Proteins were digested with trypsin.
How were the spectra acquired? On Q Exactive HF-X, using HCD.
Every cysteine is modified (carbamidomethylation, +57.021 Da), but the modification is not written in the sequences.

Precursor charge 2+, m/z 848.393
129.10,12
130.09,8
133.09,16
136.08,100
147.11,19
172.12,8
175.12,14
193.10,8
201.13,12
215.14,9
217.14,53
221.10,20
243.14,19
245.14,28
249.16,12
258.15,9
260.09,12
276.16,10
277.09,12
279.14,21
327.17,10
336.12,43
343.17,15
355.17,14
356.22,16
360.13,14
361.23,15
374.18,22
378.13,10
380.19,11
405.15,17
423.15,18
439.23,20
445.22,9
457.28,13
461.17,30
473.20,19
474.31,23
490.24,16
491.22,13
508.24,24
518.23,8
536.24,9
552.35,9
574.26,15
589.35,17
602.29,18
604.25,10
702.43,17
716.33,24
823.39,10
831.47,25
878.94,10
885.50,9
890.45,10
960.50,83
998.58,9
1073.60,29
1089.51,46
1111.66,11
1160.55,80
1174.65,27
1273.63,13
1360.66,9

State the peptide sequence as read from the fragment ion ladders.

The 2+ precursor ion, m/z 848.393, has neutral mass 1694.771 Da.

Series: y; read from: C-terminus; start: water plus a proton (19.018):
y1 147.11: +128.09 = K
y2 276.16: +129.05 = E
y3 439.23: +163.07 = Y
y4 602.29: +163.06 = Y
y5 716.33: +114.04 = N
y 1089.51: +373.18 = a stretch of undetermined residues
y 1160.55: +71.04 = A
y 1273.63: +113.08 = L/I
y 1360.66: +87.03 = S
From the final y ion to the whole peptide (MH+): 335.12 = a stretch of undetermined residues

b ladder, starting at 1.007 for a proton, read from the N-terminus:
b2 221.10: +220.09 = a gap that could be G + Y
b3 336.12: +115.02 = D
b4 423.15: +87.03 = S
b5 536.24: +113.09 = L/I

Partial sequence: {220.09}DSLA{373.18}NYYEK. I and L are not distinguished.

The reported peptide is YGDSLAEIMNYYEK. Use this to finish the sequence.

Gap 220.09 -> YG (220.085)
Gap 373.18 -> EIM (373.167)
Total: 1694.750 Da calculated, 1694.771 Da from the precursor.

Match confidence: secure, 99%
Peak assignments: 129.10: y1-H2O, 130.09: y1-NH3, 136.08: imm. Y, 147.11: y1, 193.10: a2, 221.10: b2, 258.15: y2-H2O, 260.09: int(GDS), 276.16: y2, 336.12: b3, 374.18: int(EIM), 405.15: b4-H2O, 423.15: b4, 439.23: y3, 445.22: int(AEIM), 508.24: a5, 518.23: b5-H2O, 536.24: b5, 602.29: y4, 716.33: y5, 1089.51: y8, 1160.55: y9, 1273.63: y10, 1360.66: y11
Probable co-eluting peptide: M(ox)LEMTIEELDLSVR [z=2] - 175.12: y1, 361.23: y3, 474.31: y4, 702.43: y6, 831.47: y7, 1073.60: y9, 1174.65: y10